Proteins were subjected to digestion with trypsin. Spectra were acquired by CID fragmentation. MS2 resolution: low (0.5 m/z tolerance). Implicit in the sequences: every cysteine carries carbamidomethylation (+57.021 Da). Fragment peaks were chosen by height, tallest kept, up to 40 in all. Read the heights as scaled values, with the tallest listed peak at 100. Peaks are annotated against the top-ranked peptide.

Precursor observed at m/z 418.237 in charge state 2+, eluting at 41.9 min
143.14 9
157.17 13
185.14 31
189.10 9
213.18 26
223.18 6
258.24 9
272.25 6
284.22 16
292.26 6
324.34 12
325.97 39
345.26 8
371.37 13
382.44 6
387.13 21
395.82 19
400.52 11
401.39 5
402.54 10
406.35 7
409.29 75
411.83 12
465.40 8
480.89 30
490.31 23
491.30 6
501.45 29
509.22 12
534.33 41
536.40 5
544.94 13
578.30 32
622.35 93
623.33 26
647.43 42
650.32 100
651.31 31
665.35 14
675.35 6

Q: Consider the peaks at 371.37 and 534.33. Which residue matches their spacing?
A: The gap is 162.96, which matches tyrosine (Y), residue mass 163.06.

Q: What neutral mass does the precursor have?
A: (m/z − 1.00728) × 2 = 834.459 Da.

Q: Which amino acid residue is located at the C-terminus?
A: Residue: arginine (R).

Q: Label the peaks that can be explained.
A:
157.17,y1-H2O
189.10,b2
272.25,y2
284.22,b3-H2O
324.34,y5 2+
371.37,y3
409.29,p-H2O 2+
465.40,b4
534.33,y4
536.40,a5
647.43,y5

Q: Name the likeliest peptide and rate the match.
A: {"TSLYVPR": "probable"}